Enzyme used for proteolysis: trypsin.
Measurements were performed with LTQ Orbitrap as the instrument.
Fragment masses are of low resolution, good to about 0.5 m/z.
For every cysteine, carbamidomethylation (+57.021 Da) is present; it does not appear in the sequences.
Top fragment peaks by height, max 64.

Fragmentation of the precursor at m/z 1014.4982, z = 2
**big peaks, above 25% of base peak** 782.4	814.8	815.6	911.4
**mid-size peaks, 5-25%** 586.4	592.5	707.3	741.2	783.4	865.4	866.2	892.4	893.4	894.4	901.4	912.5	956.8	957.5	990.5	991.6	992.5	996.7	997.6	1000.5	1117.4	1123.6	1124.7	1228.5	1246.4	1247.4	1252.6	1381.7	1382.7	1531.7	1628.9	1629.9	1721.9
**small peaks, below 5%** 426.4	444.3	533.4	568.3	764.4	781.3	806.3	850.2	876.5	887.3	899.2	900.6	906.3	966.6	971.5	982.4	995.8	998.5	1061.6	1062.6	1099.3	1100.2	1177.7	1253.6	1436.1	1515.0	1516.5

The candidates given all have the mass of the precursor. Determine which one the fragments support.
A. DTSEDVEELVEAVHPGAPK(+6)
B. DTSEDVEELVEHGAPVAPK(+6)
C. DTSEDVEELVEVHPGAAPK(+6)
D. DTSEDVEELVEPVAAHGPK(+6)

Selected: D, DTSEDVEELVEPVAAHGPK(+6). Matched fragment ions of the b and y series: 10 for A, 10 for B, 10 for C and 13 for D.

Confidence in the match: very strong
Fragment annotation: 782.4 [y8], 911.4 [y9], 783.4 [y8 isotope], 912.5 [y9 isotope], 893.4 [y9-H2O], 1123.6 [y11], 1381.7 [y13], 1117.4 [b10], 1382.7 [y13 isotope], 1246.4 [b11], 1252.6 [y12], 1000.5 [b9-H2O], 1228.5 [b11-H2O], 1247.4 [b11 isotope], 586.4 [y6], 1721.9 [b16], 1124.7 [y11 isotope], 1253.6 [y12 isotope], 887.3 [b8-H2O], 444.3 [y4], 764.4 [y8-H2O], 906.3 [y17++], 568.3 [y6-H2O]